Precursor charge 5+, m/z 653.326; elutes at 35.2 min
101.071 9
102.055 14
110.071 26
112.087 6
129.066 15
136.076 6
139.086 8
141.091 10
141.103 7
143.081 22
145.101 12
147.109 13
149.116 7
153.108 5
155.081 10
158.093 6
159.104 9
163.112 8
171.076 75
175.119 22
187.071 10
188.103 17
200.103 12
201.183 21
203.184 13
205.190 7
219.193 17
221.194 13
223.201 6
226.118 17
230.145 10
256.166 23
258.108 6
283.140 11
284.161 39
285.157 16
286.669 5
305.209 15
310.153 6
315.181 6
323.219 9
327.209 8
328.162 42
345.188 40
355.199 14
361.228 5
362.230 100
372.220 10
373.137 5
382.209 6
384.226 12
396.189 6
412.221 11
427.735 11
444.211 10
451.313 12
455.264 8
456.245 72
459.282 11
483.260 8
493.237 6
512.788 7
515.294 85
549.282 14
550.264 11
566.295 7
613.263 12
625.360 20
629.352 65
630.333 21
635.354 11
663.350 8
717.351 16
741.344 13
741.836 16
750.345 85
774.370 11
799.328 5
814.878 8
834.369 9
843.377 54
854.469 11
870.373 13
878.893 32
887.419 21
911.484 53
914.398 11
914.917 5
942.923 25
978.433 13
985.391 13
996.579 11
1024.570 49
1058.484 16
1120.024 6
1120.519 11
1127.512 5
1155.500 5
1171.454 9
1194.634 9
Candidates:
1. (itraq8)-GPP(ox)GPQGLP(ox)GLAGAAGEP(ox)GRDGNP(ox)GSDGLP(ox)GR	fair
Precursor neutral mass: 3261.594 Da
Peak identities: 175.119 -> y1; 345.188 -> y3; 515.294 -> y5; 717.351 -> y7; 774.370 -> y8; 887.419 -> y9; 444.211 -> y9^2; 1058.484 -> y11; 750.345 -> y15^2; 814.878 -> y16^2; 843.377 -> y17^2; 878.893 -> y18^2; 914.398 -> y19^2; 942.923 -> y20^2; 978.433 -> y21^2; 1120.024 -> y24^2; 362.230 -> b1; 459.282 -> b2; 629.352 -> b4; 854.469 -> b6; 911.484 -> b7; 1024.570 -> b8; 1194.634 -> b10; 158.093 -> y1-NH3; 328.162 -> y3-NH3; 1155.500 -> y12-H2O; 741.344 -> y15-H2O^2; 741.836 -> y15-NH3^2; 834.369 -> y17-H2O^2; 870.373 -> y18-NH3^2; 996.579 -> a8; 129.066 -> internal AG; 143.081 -> internal AA; 155.081 -> internal GP; 171.076 -> internal P(ox)G; 187.071 -> internal GE; 200.103 -> internal AGA; 226.118 -> internal PQ; 258.108 -> internal AGE; 283.140 -> internal GPQ; 284.161 -> internal GLP(ox); 355.199 -> internal P(ox)GLA; 373.137 -> internal P(ox)GSD; 396.189 -> internal P(ox)GPQ; 412.221 -> internal QGLP(ox); 493.237 -> internal PP(ox)GPQ; 550.264 -> internal PP(ox)GPQG; 566.295 -> internal P(ox)GPQGL; 613.263 -> internal P(ox)GRDGN; 101.071 -> Q immonium; 102.055 -> E immonium; 112.087 -> R-NH3 immonium; 305.209 -> intact tag; 1120.519 -> y24^2+i

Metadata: The sample derives from Capra hircus. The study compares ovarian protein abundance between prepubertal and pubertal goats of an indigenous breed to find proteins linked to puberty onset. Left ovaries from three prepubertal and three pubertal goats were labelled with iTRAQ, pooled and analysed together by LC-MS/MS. Peptides were generated by digestion with trypsin. The mass spectrometer was Q Exactive HF.